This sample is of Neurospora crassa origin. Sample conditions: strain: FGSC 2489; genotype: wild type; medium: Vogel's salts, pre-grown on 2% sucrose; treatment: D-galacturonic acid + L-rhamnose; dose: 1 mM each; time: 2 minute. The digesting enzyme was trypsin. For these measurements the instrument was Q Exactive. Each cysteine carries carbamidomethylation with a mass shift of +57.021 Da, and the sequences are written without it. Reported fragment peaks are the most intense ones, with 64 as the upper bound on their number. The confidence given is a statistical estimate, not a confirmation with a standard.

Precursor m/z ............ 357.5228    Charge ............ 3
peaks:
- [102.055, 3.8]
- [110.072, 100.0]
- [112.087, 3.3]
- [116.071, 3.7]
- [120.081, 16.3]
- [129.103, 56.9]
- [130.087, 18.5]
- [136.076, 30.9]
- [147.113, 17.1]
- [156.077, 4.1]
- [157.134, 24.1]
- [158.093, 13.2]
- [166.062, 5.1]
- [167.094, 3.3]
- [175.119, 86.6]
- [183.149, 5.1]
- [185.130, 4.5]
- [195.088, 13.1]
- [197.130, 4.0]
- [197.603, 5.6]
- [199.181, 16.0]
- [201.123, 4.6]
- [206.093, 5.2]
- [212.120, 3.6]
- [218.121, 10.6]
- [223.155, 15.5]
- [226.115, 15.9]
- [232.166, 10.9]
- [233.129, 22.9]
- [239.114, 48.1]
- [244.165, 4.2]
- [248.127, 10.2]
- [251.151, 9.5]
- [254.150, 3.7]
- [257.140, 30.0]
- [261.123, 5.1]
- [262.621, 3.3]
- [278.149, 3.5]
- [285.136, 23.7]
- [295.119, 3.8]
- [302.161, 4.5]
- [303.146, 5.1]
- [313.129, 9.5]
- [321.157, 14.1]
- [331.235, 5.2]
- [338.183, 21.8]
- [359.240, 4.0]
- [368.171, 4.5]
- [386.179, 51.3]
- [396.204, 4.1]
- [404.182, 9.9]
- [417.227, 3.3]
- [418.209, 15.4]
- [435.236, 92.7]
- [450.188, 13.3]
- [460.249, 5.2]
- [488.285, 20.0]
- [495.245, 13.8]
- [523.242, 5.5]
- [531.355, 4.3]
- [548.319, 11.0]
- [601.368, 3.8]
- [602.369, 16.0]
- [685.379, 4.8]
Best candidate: THFHIPYR (99%)
Formula: C51H71N15O11
Share of listed intensity explained: 65%
Cleavages seen: 6 of 7
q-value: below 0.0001
Residues the ladder does not order: T1-H2
What each peak is:
110.072 Imm-H
112.087 Imm-R-NH3
120.081 Imm-F
136.076 Imm-Y
158.093 y1-NH3
175.119 y1
218.121 y3^2+
223.155 int. HI-CO
233.129 int. PY-CO
239.114 b2
251.151 int. HI
257.140 int. HF-CO
261.123 int. PY
285.136 int. HF
321.157 y2-NH3
338.183 y2
368.171 b3-H2O
386.179 b3
417.227 y3-H2O
418.209 y3-NH3
435.236 y3
495.245 a4
523.242 b4
548.319 y4
685.379 y5